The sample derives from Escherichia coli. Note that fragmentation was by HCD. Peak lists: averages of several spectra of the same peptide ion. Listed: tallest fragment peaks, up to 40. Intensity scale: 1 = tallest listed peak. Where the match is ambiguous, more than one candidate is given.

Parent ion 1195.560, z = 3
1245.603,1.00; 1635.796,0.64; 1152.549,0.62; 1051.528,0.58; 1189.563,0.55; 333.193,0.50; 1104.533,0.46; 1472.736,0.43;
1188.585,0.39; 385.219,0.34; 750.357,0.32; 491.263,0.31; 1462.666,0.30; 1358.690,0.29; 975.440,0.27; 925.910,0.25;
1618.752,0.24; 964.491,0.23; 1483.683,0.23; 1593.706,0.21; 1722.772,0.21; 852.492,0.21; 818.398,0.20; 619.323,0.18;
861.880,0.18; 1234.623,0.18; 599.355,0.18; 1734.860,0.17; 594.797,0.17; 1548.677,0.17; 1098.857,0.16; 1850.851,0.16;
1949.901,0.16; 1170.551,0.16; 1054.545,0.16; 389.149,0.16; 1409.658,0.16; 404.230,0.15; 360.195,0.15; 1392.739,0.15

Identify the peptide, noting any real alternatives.
* RLDTLC[Glutathione]ELNVMEQVYNLGHSTIMQSAWK (99%)

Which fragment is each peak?
y11 = 1245.603 | y14 = 1635.796 | y9 = 1051.528 | p-18(3+) = 1189.563 | y2 = 333.193 | y13 = 1472.736 | y10 = 1188.585 | b3 = 385.219 | y6 = 750.357 | y4 = 491.263 | b10 = 1462.666 | y12 = 1358.690 | b14(2+) = 975.440 | b13(2+) = 925.910 | y14-17 = 1618.752 | y8 = 964.491 | b23(2+) = 1483.683 | b11 = 1593.706 | b12 = 1722.772 | y14(2+) = 818.398 | y5 = 619.323 | b12(2+) = 861.880 | b5 = 599.355 | y15 = 1734.860 | y10(2+) = 594.797 | b14 = 1949.901 | b17(2+) = 1170.551 | internal MEQ = 389.149 | b22-17(2+) = 1409.658 | y3 = 404.230

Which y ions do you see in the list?
y2, y3, y4, y5, y6, y8, y9, y10, y11, y12, y13, y14 and y15.